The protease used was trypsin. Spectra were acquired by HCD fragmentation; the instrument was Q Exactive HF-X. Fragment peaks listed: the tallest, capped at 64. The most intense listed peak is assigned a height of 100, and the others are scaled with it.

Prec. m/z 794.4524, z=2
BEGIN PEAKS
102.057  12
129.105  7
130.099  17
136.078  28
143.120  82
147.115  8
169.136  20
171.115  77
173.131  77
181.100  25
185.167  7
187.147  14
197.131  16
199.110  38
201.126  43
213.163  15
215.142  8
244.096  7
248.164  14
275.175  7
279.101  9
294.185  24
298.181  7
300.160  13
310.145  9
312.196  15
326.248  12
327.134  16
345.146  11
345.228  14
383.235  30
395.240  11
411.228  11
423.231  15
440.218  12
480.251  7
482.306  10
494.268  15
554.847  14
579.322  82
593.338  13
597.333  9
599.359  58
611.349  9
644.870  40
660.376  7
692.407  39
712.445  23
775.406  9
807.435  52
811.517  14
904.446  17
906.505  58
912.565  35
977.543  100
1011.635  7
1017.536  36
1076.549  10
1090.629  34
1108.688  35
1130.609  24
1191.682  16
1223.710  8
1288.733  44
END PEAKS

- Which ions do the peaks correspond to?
  E immonium at 102.057; y_1-H2O at 129.105; Y immonium at 136.078; a_2 at 143.120; y_1 at 147.115; b_2 at 171.115; internal PT-H2O at 181.100; internal TI-CO at 187.147; internal TI-H2O at 197.131; internal PT at 199.110; internal TI at 215.142; y_2 at 248.164; internal PTI-H2O at 294.185; b_3 at 300.160; internal PTI at 312.196; internal PTIA at 383.235; y_3 at 411.228; b_5-H2O at 480.251; internal PTIAV at 482.306; y_5 at 579.322; b_6-H2O at 593.338; internal PTIAVD at 597.333; b_6 at 611.349; y_12²⁺ at 644.870; y_6 at 692.407; y_7 at 807.435; y_8 at 906.505; y_9 at 977.543; y_10 at 1090.629; y_11 at 1191.682; y_12 at 1288.733

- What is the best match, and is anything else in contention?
  1. GIEPTIAVDLPAYTK (fairly confident)
Likely interfering peptide: SIYDPVTVLPQVGAK, charge 2, m/z 793.95; its peaks: b_2 at 201.126; y_3 at 275.175; y_6 at 599.359; y_7 at 712.445; y_8 at 811.517; y_9 at 912.565; y_10 at 1011.635; y_11 at 1108.688; y_12 at 1223.710